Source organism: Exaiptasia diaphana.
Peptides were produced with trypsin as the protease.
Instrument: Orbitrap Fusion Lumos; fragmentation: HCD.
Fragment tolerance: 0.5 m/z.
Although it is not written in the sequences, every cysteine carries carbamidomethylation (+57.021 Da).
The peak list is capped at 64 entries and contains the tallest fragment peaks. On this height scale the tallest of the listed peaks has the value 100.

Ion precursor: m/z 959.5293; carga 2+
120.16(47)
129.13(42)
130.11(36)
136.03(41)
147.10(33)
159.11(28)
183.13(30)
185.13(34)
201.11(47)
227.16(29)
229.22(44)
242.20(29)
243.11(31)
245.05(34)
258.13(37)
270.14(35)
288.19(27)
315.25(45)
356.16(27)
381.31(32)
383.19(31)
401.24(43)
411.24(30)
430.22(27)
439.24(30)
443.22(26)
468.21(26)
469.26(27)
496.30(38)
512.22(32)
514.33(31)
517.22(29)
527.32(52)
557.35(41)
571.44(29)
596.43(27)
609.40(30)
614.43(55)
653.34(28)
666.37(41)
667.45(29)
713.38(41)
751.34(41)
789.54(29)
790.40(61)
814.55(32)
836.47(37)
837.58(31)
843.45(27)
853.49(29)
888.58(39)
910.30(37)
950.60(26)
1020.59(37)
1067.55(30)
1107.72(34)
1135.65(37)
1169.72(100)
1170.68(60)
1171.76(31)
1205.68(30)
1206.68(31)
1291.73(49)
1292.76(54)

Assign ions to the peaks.
147.10 [y1], 439.24 [y3], 666.37 [y5], 836.47 [y7], 1020.59 [y9], 1135.65 [y10], 1291.73 [y12], 159.11 [b2], 288.19 [b3], 401.24 [b4], 514.33 [b5], 129.13 [y1-H2O], 270.14 [b3-H2O], 383.19 [b4-H2O], 496.30 [b5-H2O], 609.40 [b6-H2O], 950.60 [precursor-H2O^2], 136.03 [immonium Y]

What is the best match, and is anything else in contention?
{"GTELLLGVDALGLNIYEK": 0.99}

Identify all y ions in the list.
y1, y3, y5, y7, y9, y10 and y12.

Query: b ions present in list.
b2, b3, b4 and b5.

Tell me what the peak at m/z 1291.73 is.
Ion: y12. m/z: 1291.73. Corresponds to the last 12 residues (GVDALGLNIYEK), charge 1+.

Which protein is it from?
FERM domain-containing protein (A0A913X903), residues 212 to 229.